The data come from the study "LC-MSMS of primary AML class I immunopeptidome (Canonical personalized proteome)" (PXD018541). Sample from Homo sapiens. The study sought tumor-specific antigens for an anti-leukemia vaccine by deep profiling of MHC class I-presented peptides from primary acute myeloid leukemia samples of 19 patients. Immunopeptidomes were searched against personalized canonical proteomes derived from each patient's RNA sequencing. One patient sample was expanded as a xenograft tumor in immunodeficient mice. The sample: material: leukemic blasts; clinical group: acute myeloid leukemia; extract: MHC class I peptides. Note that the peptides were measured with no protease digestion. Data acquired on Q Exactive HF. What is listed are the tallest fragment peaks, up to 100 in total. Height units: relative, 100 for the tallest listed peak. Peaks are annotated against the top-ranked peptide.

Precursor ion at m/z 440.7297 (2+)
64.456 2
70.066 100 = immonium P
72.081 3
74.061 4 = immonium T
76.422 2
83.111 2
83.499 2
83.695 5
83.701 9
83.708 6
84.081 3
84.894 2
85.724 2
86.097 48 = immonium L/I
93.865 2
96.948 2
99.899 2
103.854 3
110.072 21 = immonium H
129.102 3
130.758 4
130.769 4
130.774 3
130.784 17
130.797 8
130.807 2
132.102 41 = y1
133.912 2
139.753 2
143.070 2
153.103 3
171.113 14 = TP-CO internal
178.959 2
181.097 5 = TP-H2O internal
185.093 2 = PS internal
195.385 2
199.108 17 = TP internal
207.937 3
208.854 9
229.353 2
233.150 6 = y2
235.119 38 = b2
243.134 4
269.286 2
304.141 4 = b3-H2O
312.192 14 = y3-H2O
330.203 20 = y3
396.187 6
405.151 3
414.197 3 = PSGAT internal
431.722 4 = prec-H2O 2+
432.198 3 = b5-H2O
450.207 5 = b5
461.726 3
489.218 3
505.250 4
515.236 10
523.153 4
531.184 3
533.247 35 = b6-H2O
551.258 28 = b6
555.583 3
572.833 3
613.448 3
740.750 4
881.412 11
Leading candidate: HPSGATPTL (confidence 0.99)
Elemental formula: C38H61N11O13
Calculated mass: 879.4450 Da
Mass error: -0.2 ppm
Matched intensity: 69%
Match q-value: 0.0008
Organism: Homo sapiens